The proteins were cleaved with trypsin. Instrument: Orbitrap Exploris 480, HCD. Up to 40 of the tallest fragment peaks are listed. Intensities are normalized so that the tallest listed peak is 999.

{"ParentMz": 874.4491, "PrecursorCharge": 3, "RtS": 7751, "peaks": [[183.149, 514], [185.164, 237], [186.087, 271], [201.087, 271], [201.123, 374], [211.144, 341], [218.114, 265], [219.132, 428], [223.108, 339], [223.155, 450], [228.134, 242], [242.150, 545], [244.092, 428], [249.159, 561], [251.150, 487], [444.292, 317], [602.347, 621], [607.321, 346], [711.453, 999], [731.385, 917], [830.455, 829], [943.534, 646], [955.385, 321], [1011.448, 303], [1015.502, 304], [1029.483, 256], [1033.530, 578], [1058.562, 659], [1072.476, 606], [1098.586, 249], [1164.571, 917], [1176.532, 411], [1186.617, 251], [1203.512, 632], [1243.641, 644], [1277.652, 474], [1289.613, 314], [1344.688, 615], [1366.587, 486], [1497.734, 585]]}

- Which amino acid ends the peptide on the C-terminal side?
  Arginine, written R.

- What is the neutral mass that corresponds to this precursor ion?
  In daltons, 2620.325, from (m/z − 1.00728) × 3.

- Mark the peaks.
  y5 at 731.39, y6 +V at 830.46, y7 +L at 943.53, y8 +D at 1058.56, y9 +Q at 1186.62, y10 +G at 1243.64, y11 +T at 1344.69, b2 +LQ at 242.15, b5 +VEH at 607.32, b9 at 1033.53, b10 +M at 1164.57, b11 +I at 1277.65, internal-GQ at 186.09, internal-VT at 201.12, internal-QV at 228.13, internal-QD at 244.09

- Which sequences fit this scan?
  LQVEHPVTEMITGQDLVEWQLR (prob. 99%)